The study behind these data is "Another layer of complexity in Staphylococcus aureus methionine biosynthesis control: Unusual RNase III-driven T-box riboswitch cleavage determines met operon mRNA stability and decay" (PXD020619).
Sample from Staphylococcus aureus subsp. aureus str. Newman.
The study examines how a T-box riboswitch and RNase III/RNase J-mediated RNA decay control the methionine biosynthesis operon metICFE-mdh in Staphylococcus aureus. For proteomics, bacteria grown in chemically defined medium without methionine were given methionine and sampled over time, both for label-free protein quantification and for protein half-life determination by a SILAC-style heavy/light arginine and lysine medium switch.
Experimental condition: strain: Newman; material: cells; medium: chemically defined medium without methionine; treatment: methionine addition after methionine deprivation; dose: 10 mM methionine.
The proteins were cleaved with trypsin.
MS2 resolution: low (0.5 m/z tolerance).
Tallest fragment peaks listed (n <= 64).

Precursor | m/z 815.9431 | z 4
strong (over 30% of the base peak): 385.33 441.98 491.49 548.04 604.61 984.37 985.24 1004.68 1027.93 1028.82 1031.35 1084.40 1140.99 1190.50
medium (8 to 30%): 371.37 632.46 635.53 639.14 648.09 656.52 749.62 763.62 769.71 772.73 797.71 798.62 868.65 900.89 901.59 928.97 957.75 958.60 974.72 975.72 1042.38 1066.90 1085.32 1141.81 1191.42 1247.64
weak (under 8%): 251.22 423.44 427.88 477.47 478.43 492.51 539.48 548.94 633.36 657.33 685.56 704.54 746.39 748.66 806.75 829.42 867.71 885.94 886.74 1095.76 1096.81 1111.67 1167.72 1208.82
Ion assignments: [(251.22, "b2"), (385.33, "b7++"), (423.44, "y3"), (441.98, "b8++"), (478.43, "b4"), (491.49, "b9++"), (548.04, "b10++"), (604.61, "b11++"), (632.46, "b6"), (635.53, "y5"), (648.09, "b12++"), (656.52, "y17+++"), (829.42, "y14++"), (885.94, "y15++"), (886.74, "b17-H2O++"), (974.72, "y8"), (984.37, "y17++"), (1004.68, "y27+++"), (1027.93, "y18++"), (1084.40, "y19++"), (1111.67, "y9"), (1140.99, "y20++"), (1190.50, "y21++")]
Rank 1: HIVQPGHIVLISPVLDATMQHPEIPDYLK
How sure: 99%
Modified residues: none | Monoisotopic mass: 3259.7427 Da | Share of listed intensity explained: 56% | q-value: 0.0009 | Source protein: Uncharacterized protein (NWMN_2434, A0A0H3KAH3) | Location: 193-221 | Taxon: Staphylococcus aureus | Observed mass: 3259.743 Da